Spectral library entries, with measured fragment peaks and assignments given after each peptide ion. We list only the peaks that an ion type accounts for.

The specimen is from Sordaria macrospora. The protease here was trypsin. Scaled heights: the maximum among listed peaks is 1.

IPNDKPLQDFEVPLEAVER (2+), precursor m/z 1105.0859
175.1190 : 0.077 [y1]
183.1491 : 0.051 [a2]
211.1438 : 0.055 [b2]
212.1029 : 0.051 [int. PN]
244.1292 : 0.021 [int. DK]
325.1880 : 0.035 [b3]
327.1295 : 0.147 [int. PND]
403.2322 : 0.024 [y3]
440.2139 : 0.198 [b4]
455.2253 : 0.306 [int. PNDK]
474.2671 : 0.128 [y4]
551.2903 : 0.036 [b5-NH3]
568.3093 : 0.393 [b5]
665.3622 : 0.023 [b6]
778.4434 : 0.052 [b7]
813.4434 : 0.449 [y7]
906.5081 : 0.047 [b8]
912.5170 : 0.137 [y8]
1021.5421 : 0.098 [b9]
1041.5521 : 0.069 [y9]
1188.6306 : 0.224 [y10]
1297.6434 : 0.063 [b11]
1303.6630 : 0.099 [y11]
1396.7103 : 0.103 [b12]
1414.6689 : 0.026 [y12-NH3]
1431.7141 : 0.052 [y12]
1624.8389 : 0.034 [y14-NH3]
1641.8436 : 1.000 [y14]
1769.9403 : 0.022 [y15]
1770.9434 : 0.034 [y15 isotope]
1999.0094 : 0.041 [y17]
2035.0360 : 0.021 [b18]
Posterior probability: 90%

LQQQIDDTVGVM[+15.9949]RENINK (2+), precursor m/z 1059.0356
225.1227 : 0.051 [b2-NH3]
242.1494 : 0.243 [b2]
257.1238 : 0.158 [int. QQ]
261.1554 : 0.144 [y2]
353.1813 : 0.062 [b3-NH3]
370.2077 : 0.191 [b3]
481.2389 : 0.075 [b4-NH3]
488.2803 : 0.060 [y4]
498.2656 : 0.174 [b4]
594.3245 : 0.041 [b5-NH3]
611.3483 : 0.120 [b5]
726.3773 : 0.063 [b6]
773.4232 : 0.067 [y6]
841.4030 : 0.075 [b7]
856.4642 : 0.123 [y7-CH4SO]
874.4329 : 0.042 [y15^2]
903.4363 : 0.040 [y7-NH3]
906.4633 : 0.084 [y16-CH4SO^2]
920.4583 : 0.127 [y7]
929.4611 : 0.066 [y16-H2O^2]
929.9495 : 0.143 [y16-NH3^2]
938.4670 : 0.128 [y16^2]
1012.5537 : 0.229 [y9-CH4SO]
1027.0347 : 1.000 [prec-CH4SO^2]
1041.5194 : 0.098 [b9]
1050.0320 : 0.091 [prec-H2O^2]
1050.5228 : 0.163 [prec-NH3^2]
1076.5474 : 0.348 [y9]
1111.6194 : 0.092 [y10-CH4SO]
1175.6211 : 0.083 [y10]
1212.6653 : 0.210 [y11-CH4SO]
1276.6616 : 0.313 [y11]
1327.6970 : 0.162 [y12-CH4SO]
1374.6528 : 0.040 [y12-NH3]
1391.6917 : 0.208 [y12]
1442.7137 : 0.293 [y13-CH4SO]
1488.7101 : 0.039 [y13-H2O]
1489.6799 : 0.046 [y13-NH3]
1506.7201 : 0.362 [y13]
1555.8011 : 0.135 [y14-CH4SO]
1601.7792 : 0.042 [y14-H2O]
1619.8002 : 0.208 [y14]
1743.8162 : 0.046 [b15]
1792.9165 : 0.051 [b16-CH4SO]
1811.9156 : 0.040 [y16-CH4SO]
Posterior probability: 99%

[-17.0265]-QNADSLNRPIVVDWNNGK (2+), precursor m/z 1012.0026
147.1125 : 0.059 [y1]
159.0919 : 0.109 [Imm-W]
186.1237 : 0.032 [y2-H2O]
204.1343 : 0.198 [y2]
297.1194 : 0.034 [b3]
301.1531 : 0.103 [y3-NH3]
302.1139 : 0.026 [int. DW]
318.1772 : 0.279 [y3]
412.1473 : 0.028 [b4]
415.1934 : 0.133 [y4-NH3]
432.2195 : 0.200 [y4]
481.1657 : 0.059 [b5-H2O]
499.1753 : 0.066 [b5]
594.2502 : 0.051 [b6-H2O]
601.2739 : 0.140 [y5-NH3]
618.3004 : 0.595 [y5]
716.3005 : 0.090 [y6-NH3]
733.3267 : 0.263 [y6]
806.4369 : 0.119 [y14^2]
815.3738 : 0.044 [y7-NH3]
832.3959 : 0.175 [y7]
882.4053 : 0.216 [b8]
931.4684 : 0.109 [y8]
1003.4958 : 0.170 [prec-NH3^2]
1064.5457 : 0.088 [a10]
1092.5453 : 0.200 [b10]
1124.5702 : 0.023 [y10-NH3]
1141.6000 : 0.122 [y10]
1163.6151 : 0.092 [a11]
1191.6090 : 0.362 [b11]
1262.6888 : 0.171 [a12]
1290.6783 : 0.403 [b12]
1388.6921 : 0.033 [b13-NH3]
1405.7052 : 1.000 [b13]
1591.7856 : 0.145 [b14]
1592.7887 : 0.204 [b14 isotope]
1705.8420 : 0.062 [b15]
1876.8983 : 0.139 [b17]
Posterior probability: 99%